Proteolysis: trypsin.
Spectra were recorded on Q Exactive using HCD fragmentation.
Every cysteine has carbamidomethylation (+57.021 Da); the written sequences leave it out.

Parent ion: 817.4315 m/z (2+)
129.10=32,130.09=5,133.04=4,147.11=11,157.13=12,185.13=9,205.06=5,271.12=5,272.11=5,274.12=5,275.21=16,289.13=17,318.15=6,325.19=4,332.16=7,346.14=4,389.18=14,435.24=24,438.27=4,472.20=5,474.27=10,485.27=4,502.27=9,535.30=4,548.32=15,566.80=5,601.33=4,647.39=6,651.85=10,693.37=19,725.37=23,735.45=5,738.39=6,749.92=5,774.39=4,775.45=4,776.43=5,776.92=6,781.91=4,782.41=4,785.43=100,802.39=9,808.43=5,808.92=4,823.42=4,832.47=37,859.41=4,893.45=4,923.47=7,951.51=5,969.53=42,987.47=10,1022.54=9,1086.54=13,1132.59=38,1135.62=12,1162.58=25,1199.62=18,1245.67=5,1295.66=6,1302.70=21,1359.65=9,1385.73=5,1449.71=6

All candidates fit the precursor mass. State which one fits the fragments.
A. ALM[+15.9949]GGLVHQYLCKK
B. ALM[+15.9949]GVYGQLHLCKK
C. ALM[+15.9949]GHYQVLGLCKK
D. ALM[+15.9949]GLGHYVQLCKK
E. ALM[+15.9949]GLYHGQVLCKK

Select E (ALM[+15.9949]GLYHGQVLCKK). Tally of matched b and y ions: 17 for A, 16 for B, 16 for C, 21 for D and 26 for E.

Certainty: high
Fragment matches: y(1) = 147.11 | y(2) = 275.21 | y(3) = 435.24 | y(4) = 548.32 | y(5) = 647.39 | y(6) = 775.45 | y(7) = 832.47 | y(8) = 969.53 | y(8)++ = 485.27 | y(9) = 1132.59 | y(9)++ = 566.80 | y(10) = 1245.67 | y(11) = 1302.70 | y(11)++ = 651.85 | y(12)++ = 725.37 | y(13)++ = 781.91 | b(2) = 185.13 | b(3) = 332.16 | b(4) = 389.18 | b(5) = 502.27 | b(7) = 802.39 | b(8) = 859.41 | b(9) = 987.47 | b(10) = 1086.54 | b(11) = 1199.62 | b(12) = 1359.65 | y(1)-H2O = 129.10 | y(1)-NH3 = 130.09 | y(12)-CH4SO = 1385.73 | y(12)-CH4SO++ = 693.37 | y(13)-CH4SO++ = 749.92 | b(4)-CH4SO = 325.19 | b(5)-CH4SO = 438.27 | b(6)-CH4SO = 601.33 | b(7)-CH4SO = 738.39 | b(9)-CH4SO = 923.47 | b(10)-CH4SO = 1022.54 | b(11)-CH4SO = 1135.62 | b(12)-CH4SO = 1295.66 | a(2) = 157.13 | a(5) = 474.27 | a(7) = 774.39 | precursor-CH4SO++ = 785.43 | precursor-H2O++ = 808.43 | precursor-NH3++ = 808.92 | int. M[+15.9949]G = 205.06 | int. LC = 274.12 | int. CK = 289.13 | int. LM[+15.9949]G = 318.15 | immonium C(cam) = 133.04 | y(13)++ isotope = 782.41